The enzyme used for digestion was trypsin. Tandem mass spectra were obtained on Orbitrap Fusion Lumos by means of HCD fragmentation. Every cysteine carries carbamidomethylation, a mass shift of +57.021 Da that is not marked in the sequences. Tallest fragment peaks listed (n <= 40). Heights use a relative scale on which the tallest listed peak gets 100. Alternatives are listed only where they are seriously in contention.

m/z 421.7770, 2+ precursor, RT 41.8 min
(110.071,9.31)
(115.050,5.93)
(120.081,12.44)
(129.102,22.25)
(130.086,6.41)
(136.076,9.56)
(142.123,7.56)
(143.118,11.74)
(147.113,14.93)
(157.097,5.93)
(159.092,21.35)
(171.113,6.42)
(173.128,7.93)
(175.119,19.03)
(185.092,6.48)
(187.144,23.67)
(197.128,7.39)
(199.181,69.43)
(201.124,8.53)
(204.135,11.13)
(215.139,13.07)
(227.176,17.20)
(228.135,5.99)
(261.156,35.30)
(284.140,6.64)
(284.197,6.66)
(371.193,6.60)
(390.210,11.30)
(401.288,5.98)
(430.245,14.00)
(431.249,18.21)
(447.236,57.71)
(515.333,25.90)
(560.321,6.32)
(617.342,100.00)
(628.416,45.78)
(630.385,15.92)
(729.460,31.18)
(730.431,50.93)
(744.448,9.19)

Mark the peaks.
{"175.119": "y1", "187.144": "a2", "197.128": "b2-H2O", "215.139": "b2", "401.288": "y3", "515.333": "y4", "628.416": "y5", "729.460": "y6"}

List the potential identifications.
LTLNILR
Probability correct: 95%